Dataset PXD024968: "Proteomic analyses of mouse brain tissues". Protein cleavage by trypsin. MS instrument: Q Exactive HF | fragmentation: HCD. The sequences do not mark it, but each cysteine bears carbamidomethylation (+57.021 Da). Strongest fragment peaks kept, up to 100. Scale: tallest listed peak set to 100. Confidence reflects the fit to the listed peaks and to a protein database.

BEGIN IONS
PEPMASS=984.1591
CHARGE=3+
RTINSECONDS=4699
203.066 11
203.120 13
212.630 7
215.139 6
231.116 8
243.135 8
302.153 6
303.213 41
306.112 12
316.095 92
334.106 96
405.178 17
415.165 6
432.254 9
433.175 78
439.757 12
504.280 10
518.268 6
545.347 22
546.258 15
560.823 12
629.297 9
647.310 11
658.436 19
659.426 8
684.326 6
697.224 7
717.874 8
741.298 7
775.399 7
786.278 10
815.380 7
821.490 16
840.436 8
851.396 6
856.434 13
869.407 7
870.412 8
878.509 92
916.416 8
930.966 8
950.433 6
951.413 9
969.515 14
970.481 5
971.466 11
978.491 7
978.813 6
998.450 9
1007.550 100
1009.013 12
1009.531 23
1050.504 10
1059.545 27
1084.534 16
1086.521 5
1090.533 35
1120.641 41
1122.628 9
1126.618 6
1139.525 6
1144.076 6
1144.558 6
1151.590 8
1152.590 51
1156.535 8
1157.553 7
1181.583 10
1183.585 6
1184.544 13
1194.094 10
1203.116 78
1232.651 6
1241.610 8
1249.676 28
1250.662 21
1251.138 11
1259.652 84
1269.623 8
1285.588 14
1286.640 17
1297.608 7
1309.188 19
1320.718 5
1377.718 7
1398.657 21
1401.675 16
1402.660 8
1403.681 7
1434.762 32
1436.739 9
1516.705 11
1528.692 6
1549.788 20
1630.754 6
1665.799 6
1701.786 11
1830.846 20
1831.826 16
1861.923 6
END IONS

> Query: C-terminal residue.
R, that is, arginine.

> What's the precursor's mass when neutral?
2949.455 Da; that is (m/z − 1.00728) times 3.

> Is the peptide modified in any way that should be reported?
Modifications to report: none.

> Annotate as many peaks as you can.
203.066 b2 | 203.120 internal MV-CO | 215.139 internal LT | 231.116 internal MV | 243.135 internal EI | 303.213 y2 | 306.112 a3 | 316.095 b3-H2O | 334.106 b3 | 405.178 a4 | 415.165 b4-H2O | 432.254 y3 | 433.175 b4 | 439.757 y7++ | 504.280 y8++ | 545.347 y4 | 546.258 b5 | 560.823 y9++ | 629.297 b6-H2O | 647.310 b6 | 717.874 y13++ | 775.399 y14++ | 815.380 b7-H2O | 821.490 y6 | 851.396 b16++ | 878.509 y7 | 916.416 b8-H2O | 930.966 y17++ | 978.491 prec-NH3+++ | 1007.550 y8 | 1009.013 y18++ | 1059.545 y19++ | 1090.533 b9 | 1120.641 y9 | 1144.076 y20-NH3++ | 1152.590 y20++ | 1194.094 y21-H2O++ | 1203.116 y21++ | 1232.651 y10-NH3 | 1249.676 y10 | 1250.662 y22-H2O++ | 1251.138 y22-NH3++ | 1259.652 y22++ | 1269.623 b11-NH3 | 1286.640 b11 | 1309.188 y23++ | 1320.718 y11 | 1377.718 y12 | 1401.675 b12 | 1434.762 y13 | 1516.705 b13 | 1549.788 y14 | 1630.754 b15 | 1701.786 b16 | 1830.846 b17

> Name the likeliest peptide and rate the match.
DSMVLTWTRPVDDGGAEIEGYILEKR - 0.99

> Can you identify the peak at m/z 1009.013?
That's y18++ at m/z 1009.013, in other words the last 18 residues (RPVDDGGAEIEGYILEKR), charge 2+.